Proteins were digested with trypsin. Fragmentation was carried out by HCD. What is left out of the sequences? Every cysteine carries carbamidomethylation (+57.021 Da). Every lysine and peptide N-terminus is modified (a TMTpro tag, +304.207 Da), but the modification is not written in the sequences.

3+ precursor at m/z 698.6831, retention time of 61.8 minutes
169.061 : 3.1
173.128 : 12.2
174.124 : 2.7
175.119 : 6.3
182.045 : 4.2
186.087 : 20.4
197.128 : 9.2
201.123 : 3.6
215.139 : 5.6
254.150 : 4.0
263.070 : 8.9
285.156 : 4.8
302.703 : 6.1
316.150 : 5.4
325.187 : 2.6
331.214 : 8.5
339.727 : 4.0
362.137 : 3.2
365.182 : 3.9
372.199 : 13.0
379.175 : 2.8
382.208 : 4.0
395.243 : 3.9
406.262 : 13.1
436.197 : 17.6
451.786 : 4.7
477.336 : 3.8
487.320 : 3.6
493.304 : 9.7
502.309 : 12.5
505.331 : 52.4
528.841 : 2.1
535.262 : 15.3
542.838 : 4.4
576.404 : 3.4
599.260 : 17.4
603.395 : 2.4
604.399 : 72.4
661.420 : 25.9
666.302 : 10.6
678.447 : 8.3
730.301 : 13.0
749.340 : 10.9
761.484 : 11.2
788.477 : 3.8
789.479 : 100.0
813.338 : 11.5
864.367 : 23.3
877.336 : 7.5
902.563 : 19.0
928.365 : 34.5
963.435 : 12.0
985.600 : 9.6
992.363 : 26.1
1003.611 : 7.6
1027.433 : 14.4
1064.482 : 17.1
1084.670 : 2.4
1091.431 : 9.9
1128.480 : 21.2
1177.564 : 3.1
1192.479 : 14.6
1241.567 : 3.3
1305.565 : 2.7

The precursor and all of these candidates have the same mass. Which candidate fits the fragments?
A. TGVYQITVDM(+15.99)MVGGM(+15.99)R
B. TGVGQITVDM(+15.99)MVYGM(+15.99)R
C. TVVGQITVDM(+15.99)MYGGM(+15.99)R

Answer: C

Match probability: 0.95
Identified fragments:
789.479 b5
604.399 b3
505.331 b2
928.365 y8-CH4SO
992.363 y8
661.420 b4
1128.480 y10-CH4SO
186.087 int(GQ)
902.563 b6
436.197 y4
599.260 y5
535.262 y5-CH4SO
1192.479 y10
1027.433 y9-CH4SO
406.262 b1
372.199 y4-CH4SO
730.301 y6
173.128 int(TV-CO)
813.338 y7-CH4SO
761.484 a5
666.302 y6-CH4SO
1091.431 y9
985.600 b7-H2O
197.128 int(IT-H2O)
263.070 int(DM(+15.99))
1003.611 b7
877.336 y7
175.119 y1
215.139 int(IT)
316.150 int(TVD)
285.156 int(VGQ)
477.336 a2
201.123 int(TV)
487.320 b2-H2O
576.404 a3
1241.567 y11-CH4SO
362.137 int(VDM(+15.99))
379.175 y3
1305.565 y11
1084.670 b8-H2O